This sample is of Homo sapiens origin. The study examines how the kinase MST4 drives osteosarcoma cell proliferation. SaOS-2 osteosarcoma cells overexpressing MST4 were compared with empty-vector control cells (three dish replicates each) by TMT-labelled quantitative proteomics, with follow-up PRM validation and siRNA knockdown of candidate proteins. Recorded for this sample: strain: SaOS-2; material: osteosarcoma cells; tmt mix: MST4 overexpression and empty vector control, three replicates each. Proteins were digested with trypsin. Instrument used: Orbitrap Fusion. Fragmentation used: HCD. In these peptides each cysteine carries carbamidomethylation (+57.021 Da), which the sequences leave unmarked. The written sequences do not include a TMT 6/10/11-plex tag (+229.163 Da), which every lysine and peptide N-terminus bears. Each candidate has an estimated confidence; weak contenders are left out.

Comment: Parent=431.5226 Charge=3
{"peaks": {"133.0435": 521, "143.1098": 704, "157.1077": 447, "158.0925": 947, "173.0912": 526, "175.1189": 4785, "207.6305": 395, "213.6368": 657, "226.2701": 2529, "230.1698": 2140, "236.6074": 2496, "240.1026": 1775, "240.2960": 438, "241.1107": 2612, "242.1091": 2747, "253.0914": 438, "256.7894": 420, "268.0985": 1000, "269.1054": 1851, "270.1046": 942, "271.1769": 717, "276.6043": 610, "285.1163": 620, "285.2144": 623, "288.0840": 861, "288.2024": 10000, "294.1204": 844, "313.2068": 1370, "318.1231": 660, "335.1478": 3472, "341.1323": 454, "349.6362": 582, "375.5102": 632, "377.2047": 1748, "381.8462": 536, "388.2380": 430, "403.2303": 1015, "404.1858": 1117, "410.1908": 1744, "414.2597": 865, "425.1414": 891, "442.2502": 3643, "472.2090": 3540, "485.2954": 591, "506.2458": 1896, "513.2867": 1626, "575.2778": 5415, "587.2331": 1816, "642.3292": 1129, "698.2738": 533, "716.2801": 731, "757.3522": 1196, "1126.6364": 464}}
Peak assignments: 133.0435 is Imm-C(cam), 157.1077 is y1-H2O, 158.0925 is y1-NH3, 175.1189 is y1, 230.1698 is whole tag, 236.6074 is y3++, 285.1163 is y4-H2O++, 294.1204 is y4++, 318.1231 is y2-NH3, 335.1478 is y2, 349.6362 is y5-H2O++, 377.2047 is b1, 410.1908 is parent-CH4SO+++, 442.2502 is b2-CH4SO, 472.2090 is y3, 506.2458 is b2, 513.2867 is b3-CH4SO, 587.2331 is y4, 642.3292 is b4-CH4SO, 698.2738 is y5-H2O, 716.2801 is y5, 757.3522 is b5-CH4SO
Peptide: M(ox)EAEDHCR, probability 99%
Calculated monoisotopic mass: 1291.5488 Da | Precursor mass error: -2.2 ppm | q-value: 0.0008 | From protein: Coiled-coil domain-containing protein 106 (CCDC106, Q9BWC9) | Location: 102-109 | Stretches of unproven order: none